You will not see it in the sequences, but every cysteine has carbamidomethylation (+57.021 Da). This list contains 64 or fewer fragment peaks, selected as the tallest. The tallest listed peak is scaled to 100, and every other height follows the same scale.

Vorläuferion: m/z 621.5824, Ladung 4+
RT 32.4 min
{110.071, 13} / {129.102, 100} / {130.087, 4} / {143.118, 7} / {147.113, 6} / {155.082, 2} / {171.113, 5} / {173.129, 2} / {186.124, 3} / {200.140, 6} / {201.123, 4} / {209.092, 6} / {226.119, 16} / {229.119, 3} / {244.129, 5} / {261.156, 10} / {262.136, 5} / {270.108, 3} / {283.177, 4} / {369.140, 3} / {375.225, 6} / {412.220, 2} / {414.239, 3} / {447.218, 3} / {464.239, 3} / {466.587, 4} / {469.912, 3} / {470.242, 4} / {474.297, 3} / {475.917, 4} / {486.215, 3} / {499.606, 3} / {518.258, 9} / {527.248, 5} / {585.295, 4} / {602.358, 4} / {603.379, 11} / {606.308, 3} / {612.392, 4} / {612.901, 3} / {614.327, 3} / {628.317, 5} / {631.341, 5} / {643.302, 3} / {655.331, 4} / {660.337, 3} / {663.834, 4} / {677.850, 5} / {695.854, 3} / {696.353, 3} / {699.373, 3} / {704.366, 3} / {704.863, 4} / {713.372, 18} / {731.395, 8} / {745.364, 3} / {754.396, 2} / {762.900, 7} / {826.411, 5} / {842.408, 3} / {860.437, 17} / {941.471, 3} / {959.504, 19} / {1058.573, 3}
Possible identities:
#1 VAKDGGDKKEPTQAVVEEQVLDK - confident, 99%
Molecular formula: C106H179N29O39; Monoisotopic mass: 2482.2915 Da; Intensity explained: 58%; Bonds covered: 13 of 22; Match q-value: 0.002; Protein's organism: Homo sapiens; Precursor neutral mass: 2482.300 Da
Marked peaks: 129.102 [y1-18] | 130.087 [y1-17] | 143.118 [a2] | 147.113 [y1] | 171.113 [b2] | 244.129 [y2-18] | 262.136 [y2] | 375.225 [y3] | 414.239 [b4] | 474.297 [y4] | 475.917 [b14^3] | 602.358 [y5] | 614.327 [y16^3] | 643.302 [b7] | 677.850 [b13^2] | 704.366 [b14-18^2] | 704.863 [b14-17^2] | 713.372 [b14^2] | 731.395 [y6] | 754.396 [b15-17^2] | 762.900 [b15^2] | 860.437 [y7] | 941.471 [b18^2] | 959.504 [y8] | 1058.573 [y9]

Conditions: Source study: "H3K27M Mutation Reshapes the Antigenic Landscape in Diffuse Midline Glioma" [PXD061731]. The sample under study is from Homo sapiens. The sample: strain: BT245; material: cells; genotype: H3K27M knockout (mutant H3F3A allele disrupted); health: diffuse midline glioma, H3K27-altered; treatment: untreated; medium: tumour stem medium; extract: HLA class I immunoprecipitation (W6/32). Was there a digestion step? No, the peptides were measured without protease treatment. Acquisition details: instrument Orbitrap Exploris 480, fragmentation HCD.